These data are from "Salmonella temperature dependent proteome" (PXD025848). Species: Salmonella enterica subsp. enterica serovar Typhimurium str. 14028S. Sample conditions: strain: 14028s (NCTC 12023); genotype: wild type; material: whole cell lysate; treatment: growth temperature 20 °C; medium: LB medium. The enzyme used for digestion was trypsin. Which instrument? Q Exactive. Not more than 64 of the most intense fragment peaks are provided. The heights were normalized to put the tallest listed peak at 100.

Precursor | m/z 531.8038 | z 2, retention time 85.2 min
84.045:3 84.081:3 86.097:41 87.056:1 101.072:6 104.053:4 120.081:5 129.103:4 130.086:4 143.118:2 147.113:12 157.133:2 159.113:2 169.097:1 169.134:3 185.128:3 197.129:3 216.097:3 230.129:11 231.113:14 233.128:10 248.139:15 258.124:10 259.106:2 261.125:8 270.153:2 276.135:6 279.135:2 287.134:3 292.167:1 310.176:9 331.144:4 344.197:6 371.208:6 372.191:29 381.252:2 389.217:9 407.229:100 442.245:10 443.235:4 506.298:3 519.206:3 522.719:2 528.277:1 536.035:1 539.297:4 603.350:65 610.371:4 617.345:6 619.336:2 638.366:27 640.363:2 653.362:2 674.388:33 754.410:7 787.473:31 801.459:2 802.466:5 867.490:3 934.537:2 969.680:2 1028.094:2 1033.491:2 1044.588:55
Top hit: QFLAPVPYK 99%
Monoisotopic mass: 1061.5910 Da; Share of listed intensity explained: 75%; Precursor neutral mass: 1061.593 Da
Ions assigned: 147.113 is y1, 310.176 is y2, 407.229 is y3, 506.298 is y4, 603.350 is y5, 674.388 is y6, 787.473 is y7, 934.537 is y8, 276.135 is b2, 389.217 is b3, 129.103 is y1-H2O, 130.086 is y1-NH3, 292.167 is y2-H2O, 258.124 is b2-H2O, 259.106 is b2-NH3, 371.208 is b3-H2O, 372.191 is b3-NH3, 442.245 is b4-H2O, 539.297 is b5-H2O, 638.366 is b6-H2O, 101.072 is a1, 248.139 is a2, 157.133 is int(LA-CO), 169.097 is int(AP), 169.134 is int(PV-CO), 185.128 is int(LA), 197.129 is int(PV), 233.128 is int(PY-CO), 261.125 is int(PY), 381.252 is int(LAPV), 84.045 is immonium Q-NH3, 84.081 is immonium K-NH3, 86.097 is immonium L/I, 120.081 is immonium F